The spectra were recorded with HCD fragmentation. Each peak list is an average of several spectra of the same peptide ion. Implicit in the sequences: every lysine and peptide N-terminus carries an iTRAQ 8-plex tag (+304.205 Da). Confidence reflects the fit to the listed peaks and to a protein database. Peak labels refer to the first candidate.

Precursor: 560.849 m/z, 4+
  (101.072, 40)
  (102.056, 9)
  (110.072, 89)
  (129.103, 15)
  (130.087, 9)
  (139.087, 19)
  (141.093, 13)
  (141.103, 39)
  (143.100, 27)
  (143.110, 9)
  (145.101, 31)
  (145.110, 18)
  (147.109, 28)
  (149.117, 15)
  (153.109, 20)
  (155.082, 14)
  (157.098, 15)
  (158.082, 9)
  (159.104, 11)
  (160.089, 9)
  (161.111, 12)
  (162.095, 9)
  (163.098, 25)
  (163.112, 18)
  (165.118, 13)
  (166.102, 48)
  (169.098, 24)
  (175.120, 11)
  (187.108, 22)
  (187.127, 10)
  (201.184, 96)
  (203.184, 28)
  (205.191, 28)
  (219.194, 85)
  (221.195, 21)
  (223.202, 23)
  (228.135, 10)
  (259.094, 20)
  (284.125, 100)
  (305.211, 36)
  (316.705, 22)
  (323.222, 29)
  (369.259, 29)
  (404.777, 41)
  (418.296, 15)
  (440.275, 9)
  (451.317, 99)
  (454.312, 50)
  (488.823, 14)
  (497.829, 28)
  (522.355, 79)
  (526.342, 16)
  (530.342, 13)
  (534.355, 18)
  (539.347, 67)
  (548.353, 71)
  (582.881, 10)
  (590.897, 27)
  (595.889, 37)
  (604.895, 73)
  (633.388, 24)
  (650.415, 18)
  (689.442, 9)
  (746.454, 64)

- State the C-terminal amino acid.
  Lysine, i.e. K.

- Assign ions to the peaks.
  451.317: y1 +K
522.355: y2 +A
650.415: y3 +Q
369.259: b1²⁺ +K
404.777: b2²⁺ +A
454.312: b3²⁺ +V
497.829: b4²⁺ +S
548.353: b5²⁺ +T
604.895: b6²⁺ +L
746.454: b9²⁺ +PAD
633.388: y3-NH3
488.823: b4-H2O²⁺
539.347: b5-H2O²⁺
595.889: b6-H2O²⁺
284.125: PAD internal
101.072: imm. Q
305.211: tag ion

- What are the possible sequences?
  KAVSTLPADVQAK (high)

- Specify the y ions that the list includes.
  y1, y2 and y3.

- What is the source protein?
  Cell division protein DamX (damX, P11557), residues 401 to 413.

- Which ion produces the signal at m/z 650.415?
  At m/z 650.415 the ion is y3, which denotes the last 3 residues (QAK), charge 1+.